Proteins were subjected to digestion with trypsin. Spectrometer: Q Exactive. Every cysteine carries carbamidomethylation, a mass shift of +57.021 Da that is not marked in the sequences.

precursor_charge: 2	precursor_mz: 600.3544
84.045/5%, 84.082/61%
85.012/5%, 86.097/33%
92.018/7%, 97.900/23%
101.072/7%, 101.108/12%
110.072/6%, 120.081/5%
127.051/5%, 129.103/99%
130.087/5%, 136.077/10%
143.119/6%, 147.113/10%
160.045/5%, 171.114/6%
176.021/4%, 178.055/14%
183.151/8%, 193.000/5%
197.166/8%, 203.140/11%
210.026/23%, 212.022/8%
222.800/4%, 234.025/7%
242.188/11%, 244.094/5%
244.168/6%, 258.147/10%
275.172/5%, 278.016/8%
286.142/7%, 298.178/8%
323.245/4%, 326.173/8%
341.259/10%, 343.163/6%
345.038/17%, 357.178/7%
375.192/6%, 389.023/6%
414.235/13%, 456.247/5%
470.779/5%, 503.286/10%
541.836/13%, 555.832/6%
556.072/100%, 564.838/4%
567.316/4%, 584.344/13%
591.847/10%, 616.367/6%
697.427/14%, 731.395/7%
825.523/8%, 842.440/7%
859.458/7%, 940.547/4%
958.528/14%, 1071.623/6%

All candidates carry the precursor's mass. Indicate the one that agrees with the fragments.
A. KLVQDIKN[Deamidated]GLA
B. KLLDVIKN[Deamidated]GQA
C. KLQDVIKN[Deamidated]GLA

Choice A, KLVQDIKN[Deamidated]GLA. Matching the b and y ions to the spectrum gives 16 for A, 4 for B and 13 for C.

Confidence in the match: 99%
Peak annotations: imm K-NH3 at 84.082, imm L/I at 86.097, b6 at 697.427, y9 at 958.528, int(IKN[Deamidated]G) at 414.235, b5 at 584.344, a1 at 101.108, b2 at 242.188, y2 at 203.140, b3 at 341.259, y5 at 503.286, prec-NH3++ at 591.847, b7 at 825.523, int(N[Deamidated]GL) at 286.142, imm Q at 101.072, y7 at 731.395, y8-NH3 at 842.440, y8 at 859.458, y4-H2O at 357.178, b10++ at 555.832, y4 at 375.192, int(VQD) at 343.163, y6 at 616.367, y10 at 1071.623, imm Q-NH3 at 84.045, b8++ at 470.779, int(LVQD) at 456.247, b5-NH3 at 567.316, b8 at 940.547, b3-H2O at 323.245